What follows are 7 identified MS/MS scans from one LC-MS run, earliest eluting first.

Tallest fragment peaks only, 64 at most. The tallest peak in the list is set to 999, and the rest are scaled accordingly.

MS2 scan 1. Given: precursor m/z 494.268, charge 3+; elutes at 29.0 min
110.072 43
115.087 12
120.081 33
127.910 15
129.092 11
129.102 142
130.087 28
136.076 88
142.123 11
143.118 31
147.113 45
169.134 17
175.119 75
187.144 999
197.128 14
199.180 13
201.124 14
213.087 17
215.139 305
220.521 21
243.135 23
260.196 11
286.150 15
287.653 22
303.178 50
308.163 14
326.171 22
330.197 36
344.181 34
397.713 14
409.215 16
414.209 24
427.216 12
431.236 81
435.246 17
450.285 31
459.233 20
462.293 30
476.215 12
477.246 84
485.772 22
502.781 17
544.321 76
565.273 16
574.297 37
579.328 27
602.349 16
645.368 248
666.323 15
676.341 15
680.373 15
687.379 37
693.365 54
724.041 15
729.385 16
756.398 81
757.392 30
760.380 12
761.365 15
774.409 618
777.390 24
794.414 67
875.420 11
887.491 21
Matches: {"GGYKAPITNEFRK": "99%"}
Elemental formula: C67H105N19O19
Explained intensity: 20%
Cleavages seen: 8 of 12
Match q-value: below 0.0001
Protein match: Nuclear protein AMMECR1 (AMMECR1, Q9Y4X0)
Position in protein: 278-290
Measured neutral mass: 1479.782 Da
Peaks accounted for:
110.072 43 none
115.087 12 none
120.081 33 immonium F
127.910 15 none
129.092 11 none
129.102 142 y1-H2O
130.087 28 y1-NH3
136.076 88 immonium Y
142.123 11 none
143.118 31 none
147.113 45 y1
169.134 17 none
175.119 75 none
187.144 999 none
197.128 14 none
199.180 13 none
201.124 14 none
213.087 17 none
215.139 305 none
220.521 21 none
243.135 23 none
260.196 11 none
286.150 15 none
287.653 22 b6++
303.178 50 none
308.163 14 none
326.171 22 none
330.197 36 none
344.181 34 none
397.713 14 y6++
409.215 16 none
414.209 24 none
427.216 12 none
431.236 81 none
435.246 17 none
450.285 31 y3
459.233 20 b5-H2O
462.293 30 none
476.215 12 none
477.246 84 b5
485.772 22 none
502.781 17 y8++
544.321 76 none
565.273 16 none
574.297 37 b6
579.328 27 y4
602.349 16 y10++
645.368 248 none
666.323 15 none
676.341 15 y5-NH3
680.373 15 none
687.379 37 b7
693.365 54 y5
724.041 15 none
729.385 16 none
756.398 81 none
757.392 30 none
760.380 12 none
761.365 15 none
774.409 618 none
777.390 24 y6-NH3
794.414 67 y6
875.420 11 none
887.491 21 none
Probable co-eluting peptide: TLETLQQR (2+, m/z 494.77): 175.119 [y1], 215.139 [b2], 303.178 [y2], 344.181 [b3], 431.236 [y3], 544.321 [y4], 645.368 [y5], 774.409 [y6], 887.491 [y7]

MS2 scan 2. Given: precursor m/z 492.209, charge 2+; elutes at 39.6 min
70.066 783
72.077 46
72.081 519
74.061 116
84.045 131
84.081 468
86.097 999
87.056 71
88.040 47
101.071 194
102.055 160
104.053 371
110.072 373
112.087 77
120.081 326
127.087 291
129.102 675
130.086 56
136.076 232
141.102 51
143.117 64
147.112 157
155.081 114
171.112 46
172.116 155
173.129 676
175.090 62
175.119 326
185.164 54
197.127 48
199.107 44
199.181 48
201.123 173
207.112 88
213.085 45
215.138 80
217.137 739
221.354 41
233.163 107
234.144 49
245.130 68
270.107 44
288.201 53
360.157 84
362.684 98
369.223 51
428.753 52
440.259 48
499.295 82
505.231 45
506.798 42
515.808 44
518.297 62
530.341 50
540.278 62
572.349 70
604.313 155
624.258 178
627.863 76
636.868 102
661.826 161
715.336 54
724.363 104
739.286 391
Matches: {"MIDMGSACR": "85%", "none of these": "15%"}
Elemental formula: C37H66N12O13S3
Explained intensity: 29%
Cleavages seen: 3 of 8
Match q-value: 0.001
Protein match: Kinesin-like protein KIF2C (KIF2C, Q99661)
Position in protein: 448-456
Measured neutral mass: 982.403 Da
Peaks accounted for:
70.066 783 none
72.077 46 none
72.081 519 none
74.061 116 none
84.045 131 none
84.081 468 none
86.097 999 immonium L/I
87.056 71 none
88.040 47 immonium D
101.071 194 none
102.055 160 none
104.053 371 immonium M
110.072 373 none
112.087 77 immonium R-NH3
120.081 326 none
127.087 291 none
129.102 675 none
130.086 56 none
136.076 232 none
141.102 51 none
143.117 64 none
147.112 157 none
155.081 114 none
171.112 46 none
172.116 155 none
173.129 676 none
175.090 62 none
175.119 326 y1
185.164 54 none
197.127 48 none
199.107 44 none
199.181 48 none
201.123 173 none
207.112 88 none
213.085 45 none
215.138 80 none
217.137 739 a2
221.354 41 none
233.163 107 none
234.144 49 none
245.130 68 b2
270.107 44 none
288.201 53 none
360.157 84 b3
362.684 98 none
369.223 51 none
428.753 52 none
440.259 48 none
499.295 82 none
505.231 45 none
506.798 42 none
515.808 44 none
518.297 62 none
530.341 50 none
540.278 62 none
572.349 70 none
604.313 155 none
624.258 178 y6
627.863 76 none
636.868 102 none
661.826 161 none
715.336 54 none
724.363 104 none
739.286 391 y7

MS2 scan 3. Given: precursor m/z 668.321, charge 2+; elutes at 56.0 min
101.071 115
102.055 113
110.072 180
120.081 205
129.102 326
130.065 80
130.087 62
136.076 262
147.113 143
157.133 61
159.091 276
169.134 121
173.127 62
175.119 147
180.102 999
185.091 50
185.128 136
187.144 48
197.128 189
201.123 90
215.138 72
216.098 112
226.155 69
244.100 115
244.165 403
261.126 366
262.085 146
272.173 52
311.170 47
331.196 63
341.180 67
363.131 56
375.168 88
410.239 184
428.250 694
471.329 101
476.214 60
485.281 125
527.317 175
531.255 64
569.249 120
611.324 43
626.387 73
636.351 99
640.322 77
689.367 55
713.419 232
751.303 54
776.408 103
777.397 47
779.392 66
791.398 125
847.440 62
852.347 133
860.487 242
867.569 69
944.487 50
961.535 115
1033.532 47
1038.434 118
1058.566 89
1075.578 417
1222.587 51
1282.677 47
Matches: {"IAIWTTECENR": "90%"}
Elemental formula: C57H90N16O19S
Explained intensity: 11%
Cleavages seen: 5 of 10
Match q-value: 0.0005
Protein match: Eukaryotic translation initiation factor 4E (EIF4E, P06730)
Position in protein: 163-173
Measured neutral mass: 1334.627 Da
Peaks accounted for:
101.071 115 none
102.055 113 immonium E
110.072 180 none
120.081 205 none
129.102 326 none
130.065 80 none
130.087 62 none
136.076 262 none
147.113 143 none
157.133 61 a2
159.091 276 immonium W
169.134 121 none
173.127 62 none
175.119 147 y1
180.102 999 none
185.091 50 none
185.128 136 b2
187.144 48 none
197.128 189 none
201.123 90 none
215.138 72 none
216.098 112 none
226.155 69 none
244.100 115 none
244.165 403 none
261.126 366 none
262.085 146 none
272.173 52 none
311.170 47 none
331.196 63 none
341.180 67 none
363.131 56 none
375.168 88 none
410.239 184 none
428.250 694 none
471.329 101 none
476.214 60 none
485.281 125 none
527.317 175 none
531.255 64 none
569.249 120 none
611.324 43 none
626.387 73 none
636.351 99 none
640.322 77 none
689.367 55 none
713.419 232 none
751.303 54 y6
776.408 103 none
777.397 47 none
779.392 66 none
791.398 125 none
847.440 62 none
852.347 133 y7
860.487 242 none
867.569 69 none
944.487 50 none
961.535 115 none
1033.532 47 none
1038.434 118 y8
1058.566 89 none
1075.578 417 none
1222.587 51 none
1282.677 47 none
Probable co-eluting peptide: IM[Oxidation]NTFSVVPSPK (2+, m/z 668.35): 147.113 [y1], 244.165 [y2], 261.126 [b2], 331.196 [y3], 375.168 [b3], 428.250 [y4], 476.214 [b4], 527.317 [y5], 626.387 [y6], 713.419 [y7], 860.487 [y8], 961.535 [y9], 1075.578 [y10]

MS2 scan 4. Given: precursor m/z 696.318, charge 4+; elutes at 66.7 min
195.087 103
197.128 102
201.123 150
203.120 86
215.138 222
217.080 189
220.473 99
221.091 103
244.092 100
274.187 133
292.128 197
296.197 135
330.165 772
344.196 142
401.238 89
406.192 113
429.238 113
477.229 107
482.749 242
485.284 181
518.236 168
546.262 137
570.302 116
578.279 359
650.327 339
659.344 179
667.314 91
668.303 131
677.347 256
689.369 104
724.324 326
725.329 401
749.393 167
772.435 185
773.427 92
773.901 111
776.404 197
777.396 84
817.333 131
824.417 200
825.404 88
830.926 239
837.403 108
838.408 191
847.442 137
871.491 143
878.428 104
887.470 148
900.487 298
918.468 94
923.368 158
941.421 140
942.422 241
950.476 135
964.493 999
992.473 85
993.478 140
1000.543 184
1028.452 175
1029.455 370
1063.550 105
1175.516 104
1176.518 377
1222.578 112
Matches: {"GHGDSVDQLCWHPSNPDLFVTASGDK": "90%"}
Elemental formula: C120H176N34O41S
Explained intensity: 21%
Cleavages seen: 8 of 25
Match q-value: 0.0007
Protein match: THO complex subunit 3 (THOC3, Q96J01)
Position in protein: 97-122
Measured neutral mass: 2781.243 Da
Peaks accounted for:
195.087 103 b2
197.128 102 none
201.123 150 none
203.120 86 none
215.138 222 none
217.080 189 none
220.473 99 none
221.091 103 none
244.092 100 none
274.187 133 none
292.128 197 none
296.197 135 none
330.165 772 y7-H2O++
344.196 142 none
401.238 89 none
406.192 113 y4
429.238 113 none
477.229 107 y5
482.749 242 none
485.284 181 none
518.236 168 none
546.262 137 none
570.302 116 none
578.279 359 y6
650.327 339 none
659.344 179 y7-H2O
667.314 91 y13-NH3++
668.303 131 none
677.347 256 y7
689.369 104 none
724.324 326 none
725.329 401 none
749.393 167 none
772.435 185 none
773.427 92 none
773.901 111 none
776.404 197 none
777.396 84 none
817.333 131 b15++
824.417 200 y8
825.404 88 none
830.926 239 none
837.403 108 none
838.408 191 none
847.442 137 none
871.491 143 none
878.428 104 none
887.470 148 none
900.487 298 none
918.468 94 none
923.368 158 b17++
941.421 140 none
942.422 241 none
950.476 135 none
964.493 999 none
992.473 85 none
993.478 140 none
1000.543 184 none
1028.452 175 none
1029.455 370 none
1063.550 105 none
1175.516 104 none
1176.518 377 none
1222.578 112 none

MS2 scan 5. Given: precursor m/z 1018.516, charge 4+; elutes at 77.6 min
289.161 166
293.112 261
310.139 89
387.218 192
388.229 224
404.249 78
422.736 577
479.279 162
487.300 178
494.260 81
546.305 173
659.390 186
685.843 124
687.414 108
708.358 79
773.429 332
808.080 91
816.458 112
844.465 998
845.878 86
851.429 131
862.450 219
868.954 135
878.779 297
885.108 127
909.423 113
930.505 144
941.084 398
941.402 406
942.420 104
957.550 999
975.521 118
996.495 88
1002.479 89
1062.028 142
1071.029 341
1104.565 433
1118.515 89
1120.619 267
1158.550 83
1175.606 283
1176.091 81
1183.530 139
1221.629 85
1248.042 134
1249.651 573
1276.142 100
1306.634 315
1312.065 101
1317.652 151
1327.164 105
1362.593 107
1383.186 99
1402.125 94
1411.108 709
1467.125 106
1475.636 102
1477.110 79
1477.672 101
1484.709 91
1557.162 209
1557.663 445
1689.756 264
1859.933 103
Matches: {"RVETSEHFRIDGPVISESTPIAETIMASSNESLVVNR": "90%"}
Elemental formula: C173H284N50O61S
Explained intensity: 24%
Cleavages seen: 15 of 36
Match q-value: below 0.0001
Protein match: Lamina-associated polypeptide 2, isoforms beta/gamma (TMPO, P42167)
Position in protein: 261-297
Measured neutral mass: 4070.035 Da
Peaks accounted for:
289.161 166 y2
293.112 261 none
310.139 89 none
387.218 192 none
388.229 224 y3
404.249 78 none
422.736 577 none
479.279 162 none
487.300 178 y4
494.260 81 none
546.305 173 none
659.390 186 none
685.843 124 b11++
687.414 108 y6
708.358 79 none
773.429 332 none
808.080 91 b22+++
816.458 112 y7
844.465 998 none
845.878 86 none
851.429 131 none
862.450 219 none
868.954 135 b15++
878.779 297 none
885.108 127 none
909.423 113 none
930.505 144 y8
941.084 398 none
941.402 406 none
942.420 104 none
957.550 999 none
975.521 118 none
996.495 88 none
1002.479 89 none
1062.028 142 b19-H2O++
1071.029 341 b19++
1104.565 433 y10
1118.515 89 none
1120.619 267 none
1158.550 83 none
1175.606 283 y11
1176.091 81 b21++
1183.530 139 none
1221.629 85 none
1248.042 134 none
1249.651 573 none
1276.142 100 b23++
1306.634 315 y12
1312.065 101 none
1317.652 151 b24-H2O++
1327.164 105 none
1362.593 107 none
1383.186 99 b25++
1402.125 94 none
1411.108 709 none
1467.125 106 none
1475.636 102 none
1477.110 79 none
1477.672 101 none
1484.709 91 none
1557.162 209 none
1557.663 445 none
1689.756 264 none
1859.933 103 none

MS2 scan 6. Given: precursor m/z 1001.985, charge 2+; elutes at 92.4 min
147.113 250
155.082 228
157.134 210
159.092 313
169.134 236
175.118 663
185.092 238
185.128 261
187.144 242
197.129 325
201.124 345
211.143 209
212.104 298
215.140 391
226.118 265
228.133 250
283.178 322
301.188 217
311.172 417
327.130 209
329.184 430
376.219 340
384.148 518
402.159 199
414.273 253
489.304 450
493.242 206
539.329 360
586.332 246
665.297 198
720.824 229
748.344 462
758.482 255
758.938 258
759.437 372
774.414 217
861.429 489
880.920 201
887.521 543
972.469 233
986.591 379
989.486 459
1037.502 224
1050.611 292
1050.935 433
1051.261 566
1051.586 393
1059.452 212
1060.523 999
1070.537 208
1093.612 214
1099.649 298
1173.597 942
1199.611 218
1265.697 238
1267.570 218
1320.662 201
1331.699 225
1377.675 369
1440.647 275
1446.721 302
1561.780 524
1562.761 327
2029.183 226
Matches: {"EIGPNDGFLAQLCQLNDR": "99%"}
Elemental formula: C85H135N25O29S
Explained intensity: 31%
Cleavages seen: 9 of 17
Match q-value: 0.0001
Protein match: Dual specificity protein phosphatase 3 (DUSP3, P51452)
Position in protein: 159-176
Measured neutral mass: 2001.955 Da
Peaks accounted for:
147.113 250 none
155.082 228 none
157.134 210 none
159.092 313 none
169.134 236 none
175.118 663 y1
185.092 238 none
185.128 261 none
187.144 242 none
197.129 325 none
201.124 345 none
211.143 209 none
212.104 298 none
215.140 391 a2
226.118 265 none
228.133 250 none
283.178 322 none
301.188 217 none
311.172 417 none
327.130 209 PND internal
329.184 430 none
376.219 340 none
384.148 518 GPND internal
402.159 199 none
414.273 253 none
489.304 450 none
493.242 206 b5-H2O
539.329 360 none
586.332 246 none
665.297 198 b7-H2O
720.824 229 none
748.344 462 y6
758.482 255 none
758.938 258 none
759.437 372 none
774.414 217 none
861.429 489 y7
880.920 201 y16++
887.521 543 none
972.469 233 y8-NH3
986.591 379 none
989.486 459 y8
1037.502 224 none
1050.611 292 none
1050.935 433 none
1051.261 566 none
1051.586 393 none
1059.452 212 none
1060.523 999 y9
1070.537 208 none
1093.612 214 none
1099.649 298 none
1173.597 942 y10
1199.611 218 none
1265.697 238 none
1267.570 218 none
1320.662 201 y11
1331.699 225 none
1377.675 369 y12
1440.647 275 none
1446.721 302 none
1561.780 524 none
1562.761 327 none
2029.183 226 none
Probable co-eluting peptide: LGGTIDDCELVEGLVLTQK (2+, m/z 1002.02): 147.113 [y1], 228.133 [b3], 329.184 [b4], 376.219 [y3], 489.304 [y4], 887.521 [y8], 986.591 [y9], 1561.780 [y14]

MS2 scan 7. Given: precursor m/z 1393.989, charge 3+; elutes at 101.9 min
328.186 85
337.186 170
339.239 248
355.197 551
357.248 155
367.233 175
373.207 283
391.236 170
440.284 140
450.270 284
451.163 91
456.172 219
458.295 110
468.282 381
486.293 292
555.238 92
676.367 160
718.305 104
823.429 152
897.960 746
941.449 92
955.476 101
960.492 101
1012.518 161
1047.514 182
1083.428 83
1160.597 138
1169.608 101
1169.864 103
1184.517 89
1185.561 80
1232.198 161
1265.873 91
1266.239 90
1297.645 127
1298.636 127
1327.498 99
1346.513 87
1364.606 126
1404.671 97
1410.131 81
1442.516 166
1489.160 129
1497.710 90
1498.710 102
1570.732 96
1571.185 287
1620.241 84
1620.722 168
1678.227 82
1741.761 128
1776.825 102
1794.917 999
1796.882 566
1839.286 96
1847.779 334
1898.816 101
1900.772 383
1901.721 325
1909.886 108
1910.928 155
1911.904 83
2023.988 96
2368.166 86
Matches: {"LGTITPDGADVYSYDEDDMVLDPSLAEHLSHFGIDMLK": "90%"}
Elemental formula: C184H279N43O64S2
Explained intensity: 44%
Cleavages seen: 14 of 37
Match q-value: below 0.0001
Protein match: Ubiquitin carboxyl-terminal hydrolase 5 (USP5, P45974)
Position in protein: 248-285
Measured neutral mass: 4178.945 Da
Peaks accounted for:
328.186 85 VLD internal
337.186 170 none
339.239 248 none
355.197 551 none
357.248 155 none
367.233 175 b4-H2O
373.207 283 GTIT internal
391.236 170 y3
440.284 140 none
450.270 284 none
451.163 91 none
456.172 219 PDGAD internal
458.295 110 a5
468.282 381 b5-H2O
486.293 292 b5
555.238 92 PDGADV internal
676.367 160 y6
718.305 104 none
823.429 152 y7
897.960 746 y16++
941.449 92 b10
955.476 101 y17++
960.492 101 y8
1012.518 161 none
1047.514 182 y9
1083.428 83 none
1160.597 138 y10
1169.608 101 none
1169.864 103 none
1184.517 89 none
1185.561 80 b12-H2O
1232.198 161 none
1265.873 91 none
1266.239 90 none
1297.645 127 none
1298.636 127 none
1327.498 99 none
1346.513 87 none
1364.606 126 none
1404.671 97 none
1410.131 81 none
1442.516 166 none
1489.160 129 y26++
1497.710 90 none
1498.710 102 none
1570.732 96 y27++
1571.185 287 none
1620.241 84 y28++
1620.722 168 none
1678.227 82 none
1741.761 128 y31++
1776.825 102 none
1794.917 999 y16
1796.882 566 none
1839.286 96 y33-NH3++
1847.779 334 none
1898.816 101 none
1900.772 383 none
1901.721 325 none
1909.886 108 none
1910.928 155 none
1911.904 83 none
2023.988 96 none
2368.166 86 y21

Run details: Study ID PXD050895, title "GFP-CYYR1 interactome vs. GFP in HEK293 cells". The material is from Homo sapiens. The study asks which proteins interact with the previously uncharacterised protein CYYR1. HEK293 cells were transfected with GFP-CYYR1 or GFP alone, and lysates were purified on GFP-Trap resin and compared by label-free quantitative proteomics, with five biological replicates per condition. Sample details: strain: HEK293; material: cell lysate; extract: GFP-Trap affinity pull-down. The sample was digested using trypsin. The instrument in this experiment was Q Exactive HF-X; ions were fragmented by HCD.